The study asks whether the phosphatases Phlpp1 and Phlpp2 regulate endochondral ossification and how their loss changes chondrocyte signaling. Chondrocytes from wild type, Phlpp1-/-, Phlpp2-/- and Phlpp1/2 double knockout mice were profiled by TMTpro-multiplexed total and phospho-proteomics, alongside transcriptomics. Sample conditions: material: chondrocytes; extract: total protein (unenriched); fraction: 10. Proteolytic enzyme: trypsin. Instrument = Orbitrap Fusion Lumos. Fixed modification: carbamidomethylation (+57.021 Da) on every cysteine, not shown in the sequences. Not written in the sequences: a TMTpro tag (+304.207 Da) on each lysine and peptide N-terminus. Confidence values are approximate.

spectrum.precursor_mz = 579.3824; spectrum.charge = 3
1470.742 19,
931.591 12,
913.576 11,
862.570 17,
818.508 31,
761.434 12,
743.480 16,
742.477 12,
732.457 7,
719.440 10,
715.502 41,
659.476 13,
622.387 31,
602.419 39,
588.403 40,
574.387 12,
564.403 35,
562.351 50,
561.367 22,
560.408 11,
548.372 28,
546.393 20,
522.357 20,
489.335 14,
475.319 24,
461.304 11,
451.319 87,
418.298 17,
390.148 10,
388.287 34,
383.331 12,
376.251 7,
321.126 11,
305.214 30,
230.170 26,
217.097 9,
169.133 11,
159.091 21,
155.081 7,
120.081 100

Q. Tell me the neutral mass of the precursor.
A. With 1.00728 as the proton mass, (m/z − 1.00728) × 3 = 1735.125 Da.

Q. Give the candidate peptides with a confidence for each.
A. IGFPVLVALAK (confidence 99%)

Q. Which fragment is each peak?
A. 451.319 = y1, 522.357 = y2, 418.298 = b1, 475.319 = b2, 622.387 = b3, 719.440 = b4, 818.508 = b5, 931.591 = b6, 913.576 = b6-H2O, 120.081 = imm F, 305.214 = whole tag

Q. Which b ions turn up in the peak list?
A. b1, b2, b3, b4, b5 and b6.